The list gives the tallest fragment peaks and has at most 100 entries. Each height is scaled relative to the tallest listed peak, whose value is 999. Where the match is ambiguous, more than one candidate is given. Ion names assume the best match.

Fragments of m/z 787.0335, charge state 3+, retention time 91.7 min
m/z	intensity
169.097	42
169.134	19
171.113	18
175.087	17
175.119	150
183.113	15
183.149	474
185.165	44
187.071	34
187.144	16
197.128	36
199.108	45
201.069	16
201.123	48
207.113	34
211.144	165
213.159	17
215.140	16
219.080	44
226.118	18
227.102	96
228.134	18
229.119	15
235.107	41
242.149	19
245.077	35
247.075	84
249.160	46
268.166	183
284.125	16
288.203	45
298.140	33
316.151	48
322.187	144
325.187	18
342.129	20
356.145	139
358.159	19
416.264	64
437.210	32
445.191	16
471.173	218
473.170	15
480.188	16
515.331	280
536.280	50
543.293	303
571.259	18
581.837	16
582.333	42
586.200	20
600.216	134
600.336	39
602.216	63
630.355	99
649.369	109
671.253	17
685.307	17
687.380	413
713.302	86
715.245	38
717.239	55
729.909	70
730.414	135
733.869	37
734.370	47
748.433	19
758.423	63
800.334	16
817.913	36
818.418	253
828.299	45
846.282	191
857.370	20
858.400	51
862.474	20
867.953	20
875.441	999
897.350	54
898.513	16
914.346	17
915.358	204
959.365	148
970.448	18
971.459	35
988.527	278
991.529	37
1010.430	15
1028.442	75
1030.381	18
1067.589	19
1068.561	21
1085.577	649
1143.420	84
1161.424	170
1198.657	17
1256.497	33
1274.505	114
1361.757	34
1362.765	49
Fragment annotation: 175.119 -> y(1), 288.203 -> y(2), 416.264 -> y(3), 515.331 -> y(4), 630.355 -> y(5), 687.380 -> y(6), 818.418 -> y(7), 875.441 -> y(8), 988.527 -> y(9), 1085.577 -> y(10), 543.293 -> y(10)++, 1198.657 -> y(11), 247.075 -> b(2), 473.170 -> b(4), 602.216 -> b(5), 717.239 -> b(6), 846.282 -> b(7), 959.365 -> b(8), 1161.424 -> b(10), 1274.505 -> b(11), 1068.561 -> y(10)-NH3, 1143.420 -> b(10)-H2O, 1256.497 -> b(11)-H2O, 219.080 -> a(2), 171.113 -> internal IG, 183.113 -> internal LS-H2O, 183.149 -> internal LP-CO, 199.108 -> internal PE-CO, 201.123 -> internal LS, 211.144 -> internal LP, 227.102 -> internal PE, 228.134 -> internal VQ, 229.119 -> internal DL, 242.149 -> internal QL, 245.077 -> internal ED, 268.166 -> internal PIG, 298.140 -> internal LSD-H2O, 316.151 -> internal LSD, 342.129 -> internal DPE, 356.145 -> internal PEE, 358.159 -> internal DEL, 445.191 -> internal DELS, 471.173 -> internal DPEE, 571.259 -> internal PIGMGD, 600.216 -> internal PEEDE, 713.302 -> internal PEEDEL
Candidate: MDPEEDELSDLPIGMGDVQLR
Estimated confidence: 0.99
Modifications: none; Chemical formula: C98H159N25O38S2; Error: +2.9 ppm; Explained intensity: 75%; Bond coverage: 17 of 20; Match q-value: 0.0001; Order not fixed by the main ion series: M1-D2, P3-E4, S9-D10

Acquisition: The sample was prepared from Myxococcus xanthus DK 1622. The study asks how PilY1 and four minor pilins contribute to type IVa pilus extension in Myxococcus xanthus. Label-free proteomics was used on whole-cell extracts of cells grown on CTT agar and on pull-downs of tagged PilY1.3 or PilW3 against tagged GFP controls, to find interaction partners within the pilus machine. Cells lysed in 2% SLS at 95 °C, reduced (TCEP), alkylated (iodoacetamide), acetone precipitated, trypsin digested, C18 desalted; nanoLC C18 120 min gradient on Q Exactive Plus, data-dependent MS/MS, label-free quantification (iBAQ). The sample: strain: DK1622 derivative. Digestion: trypsin.